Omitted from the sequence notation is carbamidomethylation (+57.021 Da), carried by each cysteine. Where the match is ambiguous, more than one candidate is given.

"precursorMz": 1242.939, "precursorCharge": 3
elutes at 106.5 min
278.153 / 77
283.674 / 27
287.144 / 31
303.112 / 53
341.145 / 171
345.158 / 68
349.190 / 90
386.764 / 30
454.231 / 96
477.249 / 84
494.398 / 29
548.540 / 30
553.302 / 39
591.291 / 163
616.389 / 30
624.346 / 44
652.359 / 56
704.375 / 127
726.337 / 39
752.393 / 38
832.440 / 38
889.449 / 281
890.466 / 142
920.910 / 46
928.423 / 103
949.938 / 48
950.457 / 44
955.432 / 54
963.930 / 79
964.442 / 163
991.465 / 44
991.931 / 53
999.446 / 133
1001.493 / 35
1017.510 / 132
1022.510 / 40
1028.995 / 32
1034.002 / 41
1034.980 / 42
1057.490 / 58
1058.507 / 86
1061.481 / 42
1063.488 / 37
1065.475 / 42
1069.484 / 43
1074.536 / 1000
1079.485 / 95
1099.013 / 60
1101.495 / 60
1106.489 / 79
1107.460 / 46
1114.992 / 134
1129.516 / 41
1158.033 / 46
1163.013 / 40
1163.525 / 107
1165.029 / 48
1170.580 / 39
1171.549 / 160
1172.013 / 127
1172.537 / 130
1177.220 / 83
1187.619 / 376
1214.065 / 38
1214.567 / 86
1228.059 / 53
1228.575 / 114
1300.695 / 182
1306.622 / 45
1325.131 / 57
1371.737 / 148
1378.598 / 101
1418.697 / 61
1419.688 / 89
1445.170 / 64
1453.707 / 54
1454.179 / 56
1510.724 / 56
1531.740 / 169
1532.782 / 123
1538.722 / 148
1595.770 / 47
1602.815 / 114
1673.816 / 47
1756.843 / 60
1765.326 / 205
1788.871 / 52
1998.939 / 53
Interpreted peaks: 278.153: y2 +MK, 349.190: y3 +A, 477.249: y4 +Q, 591.291: y5 +N, 704.375: y6 +L, 832.440: y7 +Q, 889.449: y8 +G, 1017.510: y9 +Q, 1074.536: y10 +G, 1187.619: y11 +I, 1300.695: y12 +L, 1371.737: y13 +A, 1602.815: y15 +AC, 1673.816: y16 +A, 652.359: b6, 1214.065: b22^2+, 1419.688: b26^2+, 1057.490: y10-NH3, 1170.580: y11-NH3, 303.112: int AAC, 341.145: int PEN, 345.158: int CAL, 454.231: int PENL, 1214.567: b22^2+ isotope
Interpretation: VVPENLGLQEGTHELCYNAACALIGQGQLNQAMK
Est. probability: 0.90
Other possibilities: none found
Modified residues: only the fixed ones
Elemental formula: C158H256N46O52S3
Theoretical neutral mass: 3725.7964 Da
Intensity explained: 45%
Backbone bonds with an ion: 15 of 33
Measured neutral mass: 3725.795 Da
Residues the ladder does not order: V1-L6, G7-N18, A20-C21, M33-K34

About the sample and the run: Source species: Cricetulus griseus. Protease: trypsin. Spectra from Orbitrap Eclipse, fragmentation method HCD.